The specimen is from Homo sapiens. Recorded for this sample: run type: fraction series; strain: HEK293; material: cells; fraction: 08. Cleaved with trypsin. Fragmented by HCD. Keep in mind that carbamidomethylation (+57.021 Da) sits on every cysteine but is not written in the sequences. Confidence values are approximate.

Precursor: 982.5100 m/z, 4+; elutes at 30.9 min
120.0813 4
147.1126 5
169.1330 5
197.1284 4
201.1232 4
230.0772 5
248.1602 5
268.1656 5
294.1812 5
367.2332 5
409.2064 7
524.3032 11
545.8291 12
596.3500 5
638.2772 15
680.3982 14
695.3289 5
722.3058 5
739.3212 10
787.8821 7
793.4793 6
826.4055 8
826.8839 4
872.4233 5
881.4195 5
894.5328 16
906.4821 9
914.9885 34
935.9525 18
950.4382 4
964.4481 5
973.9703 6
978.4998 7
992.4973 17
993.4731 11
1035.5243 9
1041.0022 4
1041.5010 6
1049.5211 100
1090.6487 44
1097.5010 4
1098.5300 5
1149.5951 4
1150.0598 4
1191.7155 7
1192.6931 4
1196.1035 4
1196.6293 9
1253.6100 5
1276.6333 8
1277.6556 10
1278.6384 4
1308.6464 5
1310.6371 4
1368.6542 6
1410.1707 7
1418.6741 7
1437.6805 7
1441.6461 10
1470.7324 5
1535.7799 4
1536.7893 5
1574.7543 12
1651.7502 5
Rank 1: REDYFGITNLVEHPAQLNPPVDNDTPVTLGVYLTK at M+1 [strong, 90%]
Calculated mass: 3924.9898 Da | Intensity explained: 73% | Backbone bonds with an ion: 19 of 34 | Taxon: Homo sapiens | Observed mass: 3926.011 Da (M+1 peak)
Peaks accounted for: 147.1126 is y1, 248.1602 is y2, 524.3032 is y4, 680.3982 is y6, 793.4793 is y7, 894.5328 is y8, 1090.6487 is y10, 545.8291 is y10(2+), 1191.7155 is y11, 596.3500 is y11(2+), 1535.7799 is y14, 914.9885 is y17(2+), 906.4821 is y25(3+), 881.4195 is b7, 1308.6464 is b11, 1437.6805 is b12, 1574.7543 is b13, 787.8821 is b13(2+), 935.9525 is b16(2+), 992.4973 is b17(2+), 1049.5211 is b18(2+), 1196.1035 is b21(2+), 1253.6100 is b22(2+), 1310.6371 is b23(2+), 1418.6741 is b25(2+), 964.4481 is b8-H2O, 1041.0022 is b18-NH3(2+), 1410.1707 is b25-NH3(2+), 169.1330 is internal PV-CO, 197.1284 is internal PV, 201.1232 is internal VT, 230.0772 is internal DN, 294.1812 is internal PPV, 409.2064 is internal PPVD, 638.2772 is internal PPVDND, 120.0813 is F immonium, 1041.5010 is b18-NH3(2+)+i, 1536.7893 is y14+i